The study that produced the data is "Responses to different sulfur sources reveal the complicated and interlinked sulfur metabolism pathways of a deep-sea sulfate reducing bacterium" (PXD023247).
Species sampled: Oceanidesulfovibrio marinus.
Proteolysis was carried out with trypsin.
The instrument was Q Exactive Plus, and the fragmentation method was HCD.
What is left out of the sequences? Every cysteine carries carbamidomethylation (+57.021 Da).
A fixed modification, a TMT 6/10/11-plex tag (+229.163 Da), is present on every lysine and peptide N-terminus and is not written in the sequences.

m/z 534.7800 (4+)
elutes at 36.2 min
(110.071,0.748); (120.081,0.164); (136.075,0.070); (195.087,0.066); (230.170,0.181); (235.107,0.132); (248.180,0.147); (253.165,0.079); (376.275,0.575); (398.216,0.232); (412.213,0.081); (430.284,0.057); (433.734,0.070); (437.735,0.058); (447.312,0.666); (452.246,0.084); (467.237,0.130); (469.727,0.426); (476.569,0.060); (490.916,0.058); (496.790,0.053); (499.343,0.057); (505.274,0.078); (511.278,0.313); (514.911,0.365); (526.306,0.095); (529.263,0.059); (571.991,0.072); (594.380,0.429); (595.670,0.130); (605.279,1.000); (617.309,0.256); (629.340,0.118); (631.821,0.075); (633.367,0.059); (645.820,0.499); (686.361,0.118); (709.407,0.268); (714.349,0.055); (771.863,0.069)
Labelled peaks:
110.071 → imm H
120.081 → imm F
195.087 → int GH
230.170 → cleaved tag
376.275 → y1
430.284 → y2-NH3
437.735 → b5++
447.312 → y2
452.246 → y6++
476.569 → b10+++
511.278 → y11+++
514.911 → b11+++
594.380 → y3
605.279 → b3
617.309 → b8++
631.821 → y9++
645.820 → b9++
709.407 → y4
714.349 → b10++
771.863 → b11++
Peptide call: MEDLRPFDGHDFAK
Estimated confidence: 0.99
Calculated mass: 2135.0876 Da
Precursor error: +1.6 ppm
Intensity explained: 73%
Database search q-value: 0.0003
Source protein: Signal recognition particle receptor FtsY (ftsY, A0ABX6NIW8)
Position in protein: 472-485
Species: Oceanidesulfovibrio marinus
Order taken from the database: M1-D3, L4-R5, P6-D8